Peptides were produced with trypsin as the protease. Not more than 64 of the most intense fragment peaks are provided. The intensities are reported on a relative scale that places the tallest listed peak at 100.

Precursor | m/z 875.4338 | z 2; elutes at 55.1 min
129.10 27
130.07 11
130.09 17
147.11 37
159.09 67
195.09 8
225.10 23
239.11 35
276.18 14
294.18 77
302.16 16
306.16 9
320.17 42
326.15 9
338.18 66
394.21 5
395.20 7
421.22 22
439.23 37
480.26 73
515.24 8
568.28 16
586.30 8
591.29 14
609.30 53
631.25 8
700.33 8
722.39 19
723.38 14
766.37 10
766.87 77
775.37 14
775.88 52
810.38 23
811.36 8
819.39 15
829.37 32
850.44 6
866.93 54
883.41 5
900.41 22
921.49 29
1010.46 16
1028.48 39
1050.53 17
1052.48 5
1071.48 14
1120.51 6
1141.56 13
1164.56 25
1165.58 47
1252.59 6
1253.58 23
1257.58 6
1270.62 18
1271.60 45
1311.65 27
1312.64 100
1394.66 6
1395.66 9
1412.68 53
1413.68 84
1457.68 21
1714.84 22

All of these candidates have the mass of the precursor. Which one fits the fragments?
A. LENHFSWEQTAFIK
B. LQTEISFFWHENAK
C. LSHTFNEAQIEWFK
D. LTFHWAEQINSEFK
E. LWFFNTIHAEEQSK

Result: C, LSHTFNEAQIEWFK. Count the b and y ions that match: 1 for A, 2 for B, 21 for C, 2 for D and 1 for E.

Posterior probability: 0.99
Peak annotations: y1-H2O 129.10 | y1-NH3 130.09 | y1 147.11 | Imm-W 159.09 | int(SH) 225.10 | int(HT) 239.11 | y2 294.18 | b3-H2O 320.17 | int(SHT) 326.15 | b3 338.18 | b4-H2O 421.22 | b4 439.23 | y3 480.26 | b5-H2O 568.28 | b5 586.30 | y4-H2O 591.29 | y4 609.30 | b6 700.33 | y5 722.39 | y12-H2O^2 766.37 | y12-NH3^2 766.87 | y12^2 775.37 | y13-NH3^2 810.38 | b7-H2O 811.36 | b7 829.37 | y6 850.44 | parent-NH3^2 866.93 | b8 900.41 | y7 921.49 | b9-H2O 1010.46 | b9 1028.48 | y8 1050.53 | b10 1141.56 | y9 1164.56 | b11-H2O 1252.59 | b11-NH3 1253.58 | b11 1270.62 | y10 1311.65 | y11-H2O 1394.66 | y11-NH3 1395.66 | y11 1412.68 | y11 13C 1413.68